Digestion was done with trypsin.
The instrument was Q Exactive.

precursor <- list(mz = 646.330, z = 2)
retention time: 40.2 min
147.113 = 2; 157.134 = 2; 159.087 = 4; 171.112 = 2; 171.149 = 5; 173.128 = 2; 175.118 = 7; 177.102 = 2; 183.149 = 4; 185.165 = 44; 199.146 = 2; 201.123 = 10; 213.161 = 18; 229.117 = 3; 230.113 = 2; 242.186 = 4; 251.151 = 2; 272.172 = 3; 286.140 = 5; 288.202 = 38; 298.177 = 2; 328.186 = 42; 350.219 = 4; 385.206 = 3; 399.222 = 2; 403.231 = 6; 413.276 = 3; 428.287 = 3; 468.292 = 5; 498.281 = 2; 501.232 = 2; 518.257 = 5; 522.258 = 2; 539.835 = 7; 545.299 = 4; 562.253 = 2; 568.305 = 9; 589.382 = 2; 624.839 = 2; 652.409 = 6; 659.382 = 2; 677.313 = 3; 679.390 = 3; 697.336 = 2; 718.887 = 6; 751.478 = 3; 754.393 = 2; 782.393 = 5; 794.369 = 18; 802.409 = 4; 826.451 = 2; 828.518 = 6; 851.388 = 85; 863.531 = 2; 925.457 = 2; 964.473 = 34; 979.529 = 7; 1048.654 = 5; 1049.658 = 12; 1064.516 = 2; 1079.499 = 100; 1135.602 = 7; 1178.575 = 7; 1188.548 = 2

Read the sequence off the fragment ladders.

The 2+ precursor at m/z 646.330 corresponds to a neutral mass of 1290.645 Da.

The y series goes from the C-terminus, and its starting value is water plus a proton (19.018):
y1 175.118: +156.100 = R
y2 288.202: +113.084 = L/I
y3 403.231: +115.029 = D
y4 518.257: +115.026 = D
y6 794.369: +276.112 = a gap consistent with E + F
y7 851.388: +57.019 = G
y8 964.473: +113.085 = L/I
y9 1079.499: +115.026 = D
y10 1178.575: +99.076 = V
From the final y ion to the full peptide (MH+): 113.08 = L/I

Beginning at a proton (1.007), read the b ions from the N-terminus:
b2 213.161: +212.154 = a gap consistent with L/I + V
b3 328.186: +115.025 = D

Sequence with mass gaps: LVDLG<276.112>DDLR. Any L could be I.

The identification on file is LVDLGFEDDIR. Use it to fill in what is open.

276.112: FE, 276.111 by calculation
The whole peptide comes to 1290.646 Da, against 1290.645 measured.

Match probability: 0.99
Fragment matches: 175.118 (y1), 288.202 (y2), 403.231 (y3), 518.257 (y4), 794.369 (y6), 851.388 (y7), 964.473 (y8), 1079.499 (y9), 1178.575 (y10), 213.161 (b2), 328.186 (b3), 501.232 (y4-NH3), 185.165 (a2), 171.112 (int. LG), 201.123 (int. DL-CO), 229.117 (int. DL), 286.140 (int. DLG), 385.206 (int. VDLG)